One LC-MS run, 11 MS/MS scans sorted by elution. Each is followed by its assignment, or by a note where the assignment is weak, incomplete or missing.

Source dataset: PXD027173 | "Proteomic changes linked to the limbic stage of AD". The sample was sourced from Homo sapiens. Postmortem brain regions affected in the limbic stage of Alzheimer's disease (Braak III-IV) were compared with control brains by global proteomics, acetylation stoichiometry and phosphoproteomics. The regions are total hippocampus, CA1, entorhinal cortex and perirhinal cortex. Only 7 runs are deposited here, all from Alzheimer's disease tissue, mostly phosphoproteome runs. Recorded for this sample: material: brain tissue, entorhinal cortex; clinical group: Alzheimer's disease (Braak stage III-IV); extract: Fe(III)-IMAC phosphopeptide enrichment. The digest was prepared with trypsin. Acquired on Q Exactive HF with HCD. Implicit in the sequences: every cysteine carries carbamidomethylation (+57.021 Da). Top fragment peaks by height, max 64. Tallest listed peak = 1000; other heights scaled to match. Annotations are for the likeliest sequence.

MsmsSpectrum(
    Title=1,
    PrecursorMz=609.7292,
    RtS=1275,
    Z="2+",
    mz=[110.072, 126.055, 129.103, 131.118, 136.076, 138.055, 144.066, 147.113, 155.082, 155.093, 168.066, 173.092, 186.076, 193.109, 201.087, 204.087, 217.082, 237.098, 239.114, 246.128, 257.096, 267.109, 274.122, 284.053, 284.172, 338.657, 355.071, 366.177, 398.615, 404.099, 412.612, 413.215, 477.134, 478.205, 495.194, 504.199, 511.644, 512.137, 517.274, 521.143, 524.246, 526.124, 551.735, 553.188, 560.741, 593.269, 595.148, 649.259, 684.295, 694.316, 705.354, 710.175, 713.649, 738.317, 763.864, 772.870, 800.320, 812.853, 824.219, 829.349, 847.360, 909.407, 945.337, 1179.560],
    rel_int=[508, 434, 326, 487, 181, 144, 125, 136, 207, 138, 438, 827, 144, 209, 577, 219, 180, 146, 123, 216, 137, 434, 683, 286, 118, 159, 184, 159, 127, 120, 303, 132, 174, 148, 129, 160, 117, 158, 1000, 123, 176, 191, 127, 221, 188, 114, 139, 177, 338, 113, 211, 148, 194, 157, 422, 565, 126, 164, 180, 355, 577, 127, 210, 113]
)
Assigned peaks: y1 147.113; y3 413.215; y7 945.337; y8 2+ 553.188; b2 274.122; y1-H2O 129.103; y6-H3PO4 684.295; y7-H3PO4 847.360; y8-H3PO4 2+ 504.199; a2 246.128; prec-H3PO4 2+ 560.741; imm(H) 110.072; imm(Y) 136.076
Best match: LCYSS(+79.97)DHEK [50%]; LCYS(+79.97)SDHEK [45%]
Same sequence; the site is what is uncertain.
Precursor neutral mass: 1217.444 Da

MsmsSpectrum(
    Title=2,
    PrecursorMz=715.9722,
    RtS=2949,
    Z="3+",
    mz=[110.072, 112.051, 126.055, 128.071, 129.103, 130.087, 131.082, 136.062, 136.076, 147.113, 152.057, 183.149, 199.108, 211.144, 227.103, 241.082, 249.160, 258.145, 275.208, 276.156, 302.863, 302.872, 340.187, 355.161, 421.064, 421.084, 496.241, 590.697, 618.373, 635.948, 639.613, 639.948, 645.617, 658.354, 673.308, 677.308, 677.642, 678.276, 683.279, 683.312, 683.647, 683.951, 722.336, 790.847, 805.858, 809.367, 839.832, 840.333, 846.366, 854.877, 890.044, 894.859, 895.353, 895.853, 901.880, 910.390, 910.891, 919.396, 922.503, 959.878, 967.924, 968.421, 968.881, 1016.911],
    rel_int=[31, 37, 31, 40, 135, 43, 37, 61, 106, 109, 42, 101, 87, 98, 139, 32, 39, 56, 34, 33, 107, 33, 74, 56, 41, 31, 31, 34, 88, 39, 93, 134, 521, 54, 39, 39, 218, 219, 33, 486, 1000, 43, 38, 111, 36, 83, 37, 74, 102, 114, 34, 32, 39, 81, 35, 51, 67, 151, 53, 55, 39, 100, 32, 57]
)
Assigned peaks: y1 147.113; y2 276.156; y4 496.241; y6 722.336; y7 809.367; y15 2+ 839.832; y18 2+ 1016.911; y18 3+ 678.276; b2 211.144; b3 340.187; y1-H2O 129.103; y1-NH3 130.087; y2-H2O 258.145; y15-H3PO4 2+ 790.847; y16-H3PO4 2+ 854.877; y16-H2O 2+ 894.859; y16-NH3 2+ 895.353; y17-H3PO4 2+ 919.396; y17-NH3 2+ 959.878; y18-H3PO4 2+ 967.924; a2 183.149; prec-H3PO4 3+ 683.312; internal PEQ 355.161; imm(Y) 136.076; prec-H3PO4 3+ isotope 683.647; y16-NH3 2+ isotope 895.853
Best match: LPEQGS(+79.97)SSRAEDSPEGYEK [35%]; LPEQGSSS(+79.97)RAEDSPEGYEK [25%]; LPEQGSS(+79.97)SRAEDSPEGYEK [20%]; LPEQGSSSRAEDS(+79.97)PEGYEK [20%]
Same sequence; the site is what is uncertain.
Precursor neutral mass: 2144.895 Da

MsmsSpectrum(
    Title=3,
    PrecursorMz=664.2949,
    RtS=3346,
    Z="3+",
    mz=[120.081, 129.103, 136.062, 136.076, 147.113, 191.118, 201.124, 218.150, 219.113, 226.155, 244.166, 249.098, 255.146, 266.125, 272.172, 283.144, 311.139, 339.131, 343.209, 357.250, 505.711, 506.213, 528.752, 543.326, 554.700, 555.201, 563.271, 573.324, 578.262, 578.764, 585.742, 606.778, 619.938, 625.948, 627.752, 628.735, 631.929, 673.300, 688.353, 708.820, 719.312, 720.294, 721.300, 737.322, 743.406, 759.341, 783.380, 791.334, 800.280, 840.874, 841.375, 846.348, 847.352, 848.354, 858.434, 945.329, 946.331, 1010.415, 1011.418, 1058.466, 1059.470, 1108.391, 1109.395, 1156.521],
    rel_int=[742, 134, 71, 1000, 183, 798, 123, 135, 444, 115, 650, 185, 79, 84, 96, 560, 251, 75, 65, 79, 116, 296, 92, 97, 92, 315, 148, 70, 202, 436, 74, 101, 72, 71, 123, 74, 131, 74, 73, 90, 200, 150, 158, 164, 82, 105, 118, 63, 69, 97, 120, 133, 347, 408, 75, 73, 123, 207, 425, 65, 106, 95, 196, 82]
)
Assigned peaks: y2 255.146; y13 2+ 673.300; y14 2+ 708.820; y15 2+ 759.341; y16 2+ 840.874; b2 311.139; a2 283.144; imm(F) 120.081; imm(Y) 136.076; y16 2+ isotope 841.375
Best match: FYYTAGSSS(+79.97)PTHAKSAHV [35%]; FYYTAGSSSPTHAKS(+79.97)AHV [20%]; FYYTAGSSSPT(+79.97)HAKSAHV [15%]; FYYTAGSS(+79.97)SPTHAKSAHV [10%]; something unlisted [20%]
Same sequence; the site is what is uncertain.
Precursor neutral mass: 1989.863 Da

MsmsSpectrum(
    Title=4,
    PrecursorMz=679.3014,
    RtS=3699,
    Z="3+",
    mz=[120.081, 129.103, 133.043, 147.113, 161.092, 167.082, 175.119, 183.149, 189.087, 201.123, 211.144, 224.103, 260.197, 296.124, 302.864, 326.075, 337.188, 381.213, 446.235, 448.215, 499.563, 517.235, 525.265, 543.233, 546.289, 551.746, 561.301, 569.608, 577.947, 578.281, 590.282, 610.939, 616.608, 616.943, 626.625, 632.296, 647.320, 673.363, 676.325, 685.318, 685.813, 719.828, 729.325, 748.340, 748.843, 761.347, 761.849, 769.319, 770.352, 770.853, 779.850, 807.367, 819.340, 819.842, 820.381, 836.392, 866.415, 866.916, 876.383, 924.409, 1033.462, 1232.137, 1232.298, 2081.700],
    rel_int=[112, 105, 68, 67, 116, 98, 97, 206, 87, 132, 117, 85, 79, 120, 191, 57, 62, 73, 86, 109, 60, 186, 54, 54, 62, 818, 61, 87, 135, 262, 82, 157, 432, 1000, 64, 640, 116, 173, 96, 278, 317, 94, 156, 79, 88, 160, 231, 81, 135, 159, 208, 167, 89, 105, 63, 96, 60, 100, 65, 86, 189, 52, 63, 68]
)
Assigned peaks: y1 175.119; y4 446.235; y7 673.363; y7 2+ 337.188; y13 2+ 685.318; y15 2+ 819.340; y17 2+ 924.409; y17 3+ 616.608; b2 189.087; y14-H3PO4 2+ 719.828; y15-H3PO4 2+ 770.352; b4-H2O 381.213; a2 161.092; imm(C(cam)) 133.043; y15-H3PO4 2+ isotope 770.853; y15 2+ isotope 819.842
Best match: TSPLTS(+79.97)PTNCSHGGLSPSR [85%]; something unlisted [15%]
PTMs: phosphorylation on S6; Calculated monoisotopic mass: 2034.8830 Da; Precursor neutral mass: 2034.882 Da; Residues the ladder does not order: T1-S2, P3-L4, T5-S6, P7-H12, G13-L15, S16-S18

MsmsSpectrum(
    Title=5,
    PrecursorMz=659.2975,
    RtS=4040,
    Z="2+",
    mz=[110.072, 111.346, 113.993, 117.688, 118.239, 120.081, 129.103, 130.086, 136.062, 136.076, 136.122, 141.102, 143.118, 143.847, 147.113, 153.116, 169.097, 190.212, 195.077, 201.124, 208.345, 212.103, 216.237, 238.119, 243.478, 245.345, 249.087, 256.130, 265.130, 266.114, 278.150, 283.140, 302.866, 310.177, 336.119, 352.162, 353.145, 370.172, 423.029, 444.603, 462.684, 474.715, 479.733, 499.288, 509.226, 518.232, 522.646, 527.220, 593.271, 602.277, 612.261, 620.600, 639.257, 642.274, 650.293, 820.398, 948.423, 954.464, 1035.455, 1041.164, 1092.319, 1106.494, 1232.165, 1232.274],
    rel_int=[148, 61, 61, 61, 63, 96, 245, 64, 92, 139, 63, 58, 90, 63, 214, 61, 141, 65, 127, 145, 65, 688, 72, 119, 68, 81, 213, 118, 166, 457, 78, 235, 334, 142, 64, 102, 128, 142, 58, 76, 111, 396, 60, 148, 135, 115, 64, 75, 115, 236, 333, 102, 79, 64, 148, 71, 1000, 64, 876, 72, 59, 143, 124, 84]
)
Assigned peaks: y1 147.113; y2 310.177; y7 948.423; y7 2+ 474.715; y8 1035.455; y8 2+ 518.232; y9 1106.494; y10 2+ 602.277; b2 212.103; b3 283.140; b4 370.172; y1-H2O 129.103; y1-NH3 130.086; y8-H2O 2+ 509.226; y10-H2O 2+ 593.271; b2-NH3 195.077; b3-H2O 265.130; b3-NH3 266.114; b4-H2O 352.162; b4-NH3 353.145; prec-H2O 2+ 650.293; internal PA-CO 141.102; internal PA 169.097; internal PAS-H2O 238.119; internal PAS 256.130; internal PY(+79.97)NLA 639.257; imm(Y) 136.076
Best match: NPASPY(+79.97)NLAYK [98%]
PTMs: phosphorylation on Y6; Calculated monoisotopic mass: 1316.5802 Da; Precursor neutral mass: 1316.580 Da; Residues the ladder does not order: P5-A9

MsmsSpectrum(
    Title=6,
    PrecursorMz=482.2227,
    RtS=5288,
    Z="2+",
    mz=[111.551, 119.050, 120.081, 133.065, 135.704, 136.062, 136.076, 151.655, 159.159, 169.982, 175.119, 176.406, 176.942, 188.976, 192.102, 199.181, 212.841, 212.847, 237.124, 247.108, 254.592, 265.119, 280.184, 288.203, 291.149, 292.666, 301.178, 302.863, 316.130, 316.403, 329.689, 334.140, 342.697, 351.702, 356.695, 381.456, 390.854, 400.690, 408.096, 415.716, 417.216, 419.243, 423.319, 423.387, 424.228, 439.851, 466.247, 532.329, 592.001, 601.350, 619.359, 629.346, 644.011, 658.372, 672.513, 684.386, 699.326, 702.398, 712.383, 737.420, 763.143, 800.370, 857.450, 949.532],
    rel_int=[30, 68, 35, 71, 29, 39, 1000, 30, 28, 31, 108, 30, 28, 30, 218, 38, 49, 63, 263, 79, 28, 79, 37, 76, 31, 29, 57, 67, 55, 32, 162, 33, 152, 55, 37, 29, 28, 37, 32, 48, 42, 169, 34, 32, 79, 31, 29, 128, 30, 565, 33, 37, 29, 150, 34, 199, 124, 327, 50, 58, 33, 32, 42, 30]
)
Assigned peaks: y1 175.119; y2 288.203; y3 419.243; y4 532.329; y5 699.326; y6 800.370; y6 2+ 400.690; b2 265.119; y5-H3PO4 601.350; y5-H3PO4 2+ 301.178; y6-H3PO4 702.398; y6-H3PO4 2+ 351.702; b2-H2O 247.108; b3-H3PO4 334.140; a2 237.124; imm(Y) 136.076
Best match: YTS(+79.97)LMLR [99%]
PTMs: phosphorylation on S3; Calculated monoisotopic mass: 962.4297 Da; Precursor neutral mass: 962.431 Da; Residues the ladder does not order: none

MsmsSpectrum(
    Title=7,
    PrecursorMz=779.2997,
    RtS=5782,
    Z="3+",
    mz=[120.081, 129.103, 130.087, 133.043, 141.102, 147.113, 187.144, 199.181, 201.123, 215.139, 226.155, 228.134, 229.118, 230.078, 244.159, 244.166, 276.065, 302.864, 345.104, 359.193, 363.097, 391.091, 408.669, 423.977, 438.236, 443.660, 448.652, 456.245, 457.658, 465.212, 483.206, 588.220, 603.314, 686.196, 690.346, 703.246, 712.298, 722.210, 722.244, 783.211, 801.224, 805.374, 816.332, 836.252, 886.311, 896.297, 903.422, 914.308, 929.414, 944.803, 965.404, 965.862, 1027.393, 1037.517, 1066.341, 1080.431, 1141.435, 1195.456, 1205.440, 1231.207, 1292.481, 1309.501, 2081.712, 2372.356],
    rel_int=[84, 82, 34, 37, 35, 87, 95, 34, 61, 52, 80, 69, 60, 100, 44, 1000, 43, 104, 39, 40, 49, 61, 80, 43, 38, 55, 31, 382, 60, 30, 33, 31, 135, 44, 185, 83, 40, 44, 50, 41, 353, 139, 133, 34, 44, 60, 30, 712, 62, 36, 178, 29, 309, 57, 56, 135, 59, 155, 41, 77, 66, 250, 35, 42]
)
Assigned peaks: y1 147.113; y2 244.166; y3 359.193; y4 456.245; y5 603.314; y6 690.346; y7 805.374; y8 965.404; y8 2+ 483.206; y9 1080.431; y10 1195.456; y11 1309.501; b5 686.196; b6 801.224; b7 914.308; b7 2+ 457.658; b8 1027.393; b9 1141.435; y1-H2O 129.103; y1-NH3 130.087; y2-H2O 226.155; y4-H2O 438.236; y11-NH3 1292.481; b5-H3PO4 588.220; b6-H3PO4 703.246; b6-H2O 783.211; b7-H3PO4 816.332; b7-H2O 896.297; b7-H3PO4 2+ 408.669; b7-H2O 2+ 448.652; b8-H3PO4 929.414; b8-H3PO4 2+ 465.212; a7 886.311; internal DL-CO 201.123; internal LN 228.134; internal DL 229.118; internal ND 230.078; internal CD 276.065; internal NDD 345.104; internal CDS 363.097; internal CDD 391.091; imm(F) 120.081; imm(C(cam)) 133.043
Best match: SRS(+79.97)CDDLLNDDCDSFPDPK [90%]; S(+79.97)RSCDDLLNDDCDSFPDPK [10%]
Same sequence; the site is what is uncertain.
PTMs: phosphorylation on S3; Calculated monoisotopic mass: 2334.8770 Da; Precursor neutral mass: 2334.877 Da; Residues the ladder does not order: S1-D5

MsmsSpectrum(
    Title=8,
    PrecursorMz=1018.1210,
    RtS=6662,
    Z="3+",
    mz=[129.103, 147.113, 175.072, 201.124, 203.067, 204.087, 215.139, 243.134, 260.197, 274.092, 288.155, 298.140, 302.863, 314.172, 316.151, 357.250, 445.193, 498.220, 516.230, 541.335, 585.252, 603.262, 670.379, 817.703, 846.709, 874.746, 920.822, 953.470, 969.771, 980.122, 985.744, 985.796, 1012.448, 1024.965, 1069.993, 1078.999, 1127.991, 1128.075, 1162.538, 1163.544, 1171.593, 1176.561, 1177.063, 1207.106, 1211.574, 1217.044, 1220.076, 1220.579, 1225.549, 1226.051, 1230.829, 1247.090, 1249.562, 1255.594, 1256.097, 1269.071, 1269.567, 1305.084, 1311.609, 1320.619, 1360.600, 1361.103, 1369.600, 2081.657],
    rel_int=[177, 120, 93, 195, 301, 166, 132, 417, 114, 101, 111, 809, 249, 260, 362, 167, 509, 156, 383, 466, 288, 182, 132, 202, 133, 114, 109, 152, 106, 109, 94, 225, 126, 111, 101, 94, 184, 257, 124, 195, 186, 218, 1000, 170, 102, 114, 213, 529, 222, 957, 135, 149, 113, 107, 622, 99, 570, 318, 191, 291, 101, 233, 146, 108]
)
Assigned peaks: y1 147.113; y2 260.197; y3 357.250; y5 541.335; y6 670.379; y10 1162.538; y21 2+ 1225.549; y22 2+ 1269.071; b2 203.067; b3 316.151; b4 445.193; b5 516.230; b6 603.262; y1-H2O 129.103; y21-H3PO4 2+ 1176.561; y21-NH3 2+ 1217.044; y22-H3PO4 2+ 1220.076; y23-H3PO4 2+ 1255.594; y24-NH3 2+ 1360.600; b3-H2O 298.140; b5-H2O 498.220; b6-H2O 585.252; a2 175.072; a3 288.155; prec-NH3 3+ 1012.448; internal LEA 314.172; y22-H3PO4 2+ isotope 1220.579; y24-NH3 2+ isotope 1361.103
Best match: DSLEASPVLEDNSSHKT(+79.97)PDS(+79.97)LEPSPLK [75%]; DSLEASPVLEDNSS(+79.97)HKTPDS(+79.97)LEPSPLK [5%]; something unlisted [20%]
Same sequence; the site is what is uncertain.
Precursor neutral mass: 3051.341 Da

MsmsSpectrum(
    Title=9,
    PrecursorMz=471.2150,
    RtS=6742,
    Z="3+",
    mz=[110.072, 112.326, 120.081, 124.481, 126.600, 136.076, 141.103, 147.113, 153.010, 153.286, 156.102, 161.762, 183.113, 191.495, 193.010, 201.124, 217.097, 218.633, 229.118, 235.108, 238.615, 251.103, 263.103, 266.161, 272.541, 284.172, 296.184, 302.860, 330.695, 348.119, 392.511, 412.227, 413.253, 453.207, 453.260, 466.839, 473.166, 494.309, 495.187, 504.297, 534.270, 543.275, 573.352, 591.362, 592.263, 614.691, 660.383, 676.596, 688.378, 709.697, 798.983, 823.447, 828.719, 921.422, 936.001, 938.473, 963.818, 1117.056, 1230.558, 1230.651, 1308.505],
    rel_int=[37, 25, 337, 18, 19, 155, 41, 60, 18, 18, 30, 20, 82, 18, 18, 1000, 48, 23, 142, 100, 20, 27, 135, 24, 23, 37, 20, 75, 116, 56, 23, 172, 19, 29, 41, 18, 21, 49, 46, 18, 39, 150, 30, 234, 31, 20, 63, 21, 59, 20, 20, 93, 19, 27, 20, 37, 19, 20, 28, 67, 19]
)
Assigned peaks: y1 147.113; y2 284.172; y4 494.309; y5 591.362; y5 2+ 296.184; y7 921.422; y9 2+ 592.263; b2 229.118; y2-H2O 266.161; y6-H3PO4 660.383; y6-H3PO4 2+ 330.695; y7-H3PO4 823.447; y7-H3PO4 2+ 412.227; y8-H3PO4 938.473; y9-H3PO4 2+ 543.275; a2 201.124; internal FD-CO 235.108; internal FD 263.103; imm(H) 110.072; imm(F) 120.081; imm(Y) 136.076
Best match: DLFDYS(+79.97)PPLHK [99%]
PTMs: phosphorylation on S6; Calculated monoisotopic mass: 1410.6221 Da; Precursor neutral mass: 1410.623 Da; Residues the ladder does not order: D1-L2, F3-D4, Y5-S6, P8-L9

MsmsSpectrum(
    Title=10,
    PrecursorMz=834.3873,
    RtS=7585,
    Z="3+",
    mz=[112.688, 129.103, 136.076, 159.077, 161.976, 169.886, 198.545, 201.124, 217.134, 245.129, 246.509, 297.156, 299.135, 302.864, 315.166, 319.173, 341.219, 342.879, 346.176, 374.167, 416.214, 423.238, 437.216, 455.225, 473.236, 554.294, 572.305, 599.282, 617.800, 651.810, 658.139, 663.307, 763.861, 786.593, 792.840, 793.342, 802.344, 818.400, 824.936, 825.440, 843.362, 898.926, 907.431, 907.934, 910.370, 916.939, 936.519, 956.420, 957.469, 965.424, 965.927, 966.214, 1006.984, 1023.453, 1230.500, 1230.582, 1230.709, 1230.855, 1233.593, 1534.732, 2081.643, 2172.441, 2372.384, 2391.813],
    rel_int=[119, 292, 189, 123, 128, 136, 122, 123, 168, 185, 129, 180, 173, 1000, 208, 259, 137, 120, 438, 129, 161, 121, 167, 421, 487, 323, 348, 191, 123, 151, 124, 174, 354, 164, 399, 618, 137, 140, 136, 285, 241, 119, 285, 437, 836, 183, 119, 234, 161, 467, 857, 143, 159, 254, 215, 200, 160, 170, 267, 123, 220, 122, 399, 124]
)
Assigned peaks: y3 319.173; y6 663.307; y8 910.370; y9 1023.453; y11 1233.593; y14 2+ 792.840; y15 2+ 843.362; y17 2+ 965.424; b4 315.166; b6 473.236; b7 572.305; y12-H3PO4 2+ 651.810; y17-H2O 2+ 956.420; b4-H2O 297.156; b6-H2O 455.225; b7-H2O 554.294; a2 129.103; internal PFT 346.176; y14 2+ isotope 793.342; y17 2+ isotope 965.927
Best match: GVSASAVPFTPSS(+79.97)PLLSCSQEGSR [85%]; something unlisted [15%]
PTMs: phosphorylation on S13; Calculated monoisotopic mass: 2500.1305 Da; Precursor neutral mass: 2500.140 Da; Residues the ladder does not order: G1-A4, S5-A6, P8-F9, P11-S13, P14-L15, S17-C18, S19-E21, G22-R24

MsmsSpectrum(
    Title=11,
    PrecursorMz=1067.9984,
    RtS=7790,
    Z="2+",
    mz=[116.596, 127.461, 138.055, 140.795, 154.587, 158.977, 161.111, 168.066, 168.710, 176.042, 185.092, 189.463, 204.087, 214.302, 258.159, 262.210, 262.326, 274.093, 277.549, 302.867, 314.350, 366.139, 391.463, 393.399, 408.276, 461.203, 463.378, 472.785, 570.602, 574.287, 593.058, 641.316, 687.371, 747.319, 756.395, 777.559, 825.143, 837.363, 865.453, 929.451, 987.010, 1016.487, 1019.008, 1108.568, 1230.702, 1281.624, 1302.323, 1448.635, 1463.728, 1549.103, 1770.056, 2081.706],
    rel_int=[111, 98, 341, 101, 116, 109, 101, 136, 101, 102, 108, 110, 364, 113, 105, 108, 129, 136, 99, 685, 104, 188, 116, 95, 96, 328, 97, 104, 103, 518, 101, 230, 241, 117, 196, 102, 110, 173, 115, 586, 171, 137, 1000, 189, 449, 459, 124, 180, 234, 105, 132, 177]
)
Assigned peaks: y8 929.451; y9 1016.487; y12 1281.624; y12 2+ 641.316; y13 1448.635; b2 185.092; b4 461.203; b5 574.287; b6 687.371; y8-CH4SO 865.453; y14-H3PO4 1463.728; b7-H3PO4 756.395; b11-H3PO4 1108.568; prec-H3PO4 2+ 1019.008
Best match: SPFEIIS(+79.97)PPASPPEM(+15.99)VGQR [90%]
PTMs: phosphorylation on S7 and oxidation on M15; Calculated monoisotopic mass: 2133.9806 Da; Precursor neutral mass: 2133.982 Da; Residues the ladder does not order: S1-P2, F3-E4, P8-A10, P12-R19